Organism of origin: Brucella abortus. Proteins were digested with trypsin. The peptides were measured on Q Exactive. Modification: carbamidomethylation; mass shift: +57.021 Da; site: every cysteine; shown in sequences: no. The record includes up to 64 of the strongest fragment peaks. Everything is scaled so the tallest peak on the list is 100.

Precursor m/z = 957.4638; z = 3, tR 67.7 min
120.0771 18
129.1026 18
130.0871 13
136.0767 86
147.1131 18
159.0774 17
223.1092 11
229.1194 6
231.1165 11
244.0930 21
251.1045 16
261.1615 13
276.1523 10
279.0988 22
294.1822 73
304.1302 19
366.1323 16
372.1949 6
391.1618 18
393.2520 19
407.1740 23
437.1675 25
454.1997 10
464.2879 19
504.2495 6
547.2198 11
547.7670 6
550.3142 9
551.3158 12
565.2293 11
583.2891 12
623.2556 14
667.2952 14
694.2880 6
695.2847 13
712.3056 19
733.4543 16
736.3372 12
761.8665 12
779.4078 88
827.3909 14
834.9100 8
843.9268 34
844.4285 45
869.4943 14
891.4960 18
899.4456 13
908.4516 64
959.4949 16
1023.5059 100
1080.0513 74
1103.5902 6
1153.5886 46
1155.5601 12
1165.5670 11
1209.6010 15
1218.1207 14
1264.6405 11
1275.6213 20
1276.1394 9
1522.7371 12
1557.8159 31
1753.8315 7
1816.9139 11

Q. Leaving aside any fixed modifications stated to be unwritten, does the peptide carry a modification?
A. The answer is no.

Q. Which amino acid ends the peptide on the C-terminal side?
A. K, that is, lysine.

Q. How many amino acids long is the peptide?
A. Peptide length = 26 residues.

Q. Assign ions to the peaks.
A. 129.1026 is y1-H2O | 130.0871 is y1-NH3 | 136.0767 is imm Y | 147.1131 is y1 | 159.0774 is b2 | 223.1092 is internal-SY-CO | 229.1194 is internal-VE | 231.1165 is internal-MV | 244.0930 is internal-DQ | 251.1045 is internal-SY | 261.1615 is internal-FL | 279.0988 is internal-YD | 294.1822 is y2 | 304.1302 is b3-H2O | 366.1323 is internal-SYD | 391.1618 is internal-DQF | 393.2520 is y3 | 437.1675 is b4 | 464.2879 is y4 | 504.2495 is internal-DQFL | 547.2198 is b5-H2O | 565.2293 is b5 | 694.2880 is b6-H2O | 712.3056 is b6 | 779.4078 is y15++ | 843.9268 is y16++ | 844.4285 is y16++ iso1 | 891.4960 is y8 | 899.4456 is y17-H2O++ | 908.4516 is y17++ | 1023.5059 is y19++ | 1080.0513 is y20++ | 1103.5902 is y10 | 1153.5886 is y21++ | 1557.8159 is y15

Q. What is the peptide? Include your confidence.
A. ASYDQFLMVEEPSGGRPDEGLQAVFK
Estimated confidence: firm, 99%
Other candidates: n/a

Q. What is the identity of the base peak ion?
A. m/z 1023.5059 is assigned as y19++, that is, the last 19 residues (MVEEPSGGRPDEGLQAVFK), charge 2+.